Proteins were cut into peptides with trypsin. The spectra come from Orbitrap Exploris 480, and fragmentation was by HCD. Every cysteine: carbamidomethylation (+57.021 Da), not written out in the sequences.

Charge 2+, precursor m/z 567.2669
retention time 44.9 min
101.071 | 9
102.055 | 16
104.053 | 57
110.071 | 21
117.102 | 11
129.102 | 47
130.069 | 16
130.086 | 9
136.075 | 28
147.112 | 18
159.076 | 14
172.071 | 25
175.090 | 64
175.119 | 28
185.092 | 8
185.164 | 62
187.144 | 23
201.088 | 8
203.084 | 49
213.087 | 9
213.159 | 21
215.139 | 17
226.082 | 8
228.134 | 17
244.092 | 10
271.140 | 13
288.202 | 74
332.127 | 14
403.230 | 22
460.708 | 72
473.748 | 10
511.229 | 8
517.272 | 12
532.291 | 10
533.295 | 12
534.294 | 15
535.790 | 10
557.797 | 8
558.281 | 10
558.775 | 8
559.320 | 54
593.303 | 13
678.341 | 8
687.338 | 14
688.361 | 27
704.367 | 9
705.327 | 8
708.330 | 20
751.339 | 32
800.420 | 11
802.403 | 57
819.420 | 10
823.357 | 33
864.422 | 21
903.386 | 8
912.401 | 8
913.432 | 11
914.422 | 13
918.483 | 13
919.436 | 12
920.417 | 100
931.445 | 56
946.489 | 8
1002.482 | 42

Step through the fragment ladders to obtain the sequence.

The precursor ion at m/z 567.2669 carries charge 2+, so its neutral mass is 1132.519 Da.

With water plus a proton (19.018) as the starting point, the y ladder from the C-terminus reads:
y1 175.119: +156.101 = R
y2 288.202: +113.083 = L/I
y3 403.230: +115.028 = D
y 559.320: +156.090 = a gap that could be R, or G + V
y 688.361: +129.041 = E
y 802.403: +114.042 = N
y 931.445: +129.042 = E
y 1002.482: +71.037 = A
What is left from the last y ion to MH+: 131.04 = M

Beginning at a proton (1.007), read the b ions from the N-terminus:
b2 203.084: +202.077 = a gap that could be A + M, or D + S, or T + T
b3 332.127: +129.043 = E

Partial sequence: MAENE[156.090 Da]DLR. L is written for L/I.

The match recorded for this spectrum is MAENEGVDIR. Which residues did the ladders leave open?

- GV: calculated 156.090, observed 156.090
The whole peptide comes to 1132.518 Da, against 1132.519 measured.

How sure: 99%
Ions assigned: 102.055 E immonium | 104.053 M immonium | 175.090 a2 | 175.119 y1 | 203.084 b2 | 288.202 y2 | 332.127 b3 | 403.230 y3 | 559.320 y5 | 688.361 y6 | 802.403 y7 | 913.432 y8-H2O | 914.422 y8-NH3 | 931.445 y8 | 1002.482 y9